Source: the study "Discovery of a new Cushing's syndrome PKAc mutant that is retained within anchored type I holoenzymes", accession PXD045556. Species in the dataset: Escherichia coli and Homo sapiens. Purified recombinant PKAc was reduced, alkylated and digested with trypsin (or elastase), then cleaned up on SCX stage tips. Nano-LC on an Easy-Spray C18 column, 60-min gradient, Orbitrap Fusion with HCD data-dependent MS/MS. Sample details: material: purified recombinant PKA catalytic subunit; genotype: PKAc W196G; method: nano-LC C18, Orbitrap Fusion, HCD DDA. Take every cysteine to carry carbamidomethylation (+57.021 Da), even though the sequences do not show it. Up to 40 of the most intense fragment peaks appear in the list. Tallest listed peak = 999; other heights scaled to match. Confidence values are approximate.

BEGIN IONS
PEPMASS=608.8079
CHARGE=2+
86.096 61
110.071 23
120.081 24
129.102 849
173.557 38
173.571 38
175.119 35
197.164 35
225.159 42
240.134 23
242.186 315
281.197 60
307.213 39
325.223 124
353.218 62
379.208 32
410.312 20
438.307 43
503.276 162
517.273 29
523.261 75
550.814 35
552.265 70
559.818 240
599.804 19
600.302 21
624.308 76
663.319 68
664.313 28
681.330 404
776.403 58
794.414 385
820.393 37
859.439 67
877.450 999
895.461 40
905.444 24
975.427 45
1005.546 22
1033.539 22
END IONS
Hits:
- IKT[Phospho]LGTGSFGR (confidence 99%)
Calculated mass: 1215.6013 Da
Matched intensity: 71%
Backbone bonds with an ion: 8 of 10
Residues whose order the peaks leave open: G7-S8, F9-G10
Labelled peaks:
ion	m/z
imm(L/I)	86.10
imm(F)	120.08
y1	175.12
b2-NH3	225.16
b2	242.19
b3-H3PO4	325.22
y3	379.21
b4-H3PO4	438.31
y10-H3PO4^2	503.28
y5	523.26
y10^2	552.27
precursor-H3PO4^2	559.82
precursor-H2O^2	599.80
precursor-H2O^2 iso1	600.30
y6	624.31
y7-H2O	663.32
y7-H2O iso1	664.31
y7	681.33
y8-H2O	776.40
y8	794.41
b8-H2O	820.39
y9-H3PO4	877.45
y9	975.43
y10-H3PO4	1005.55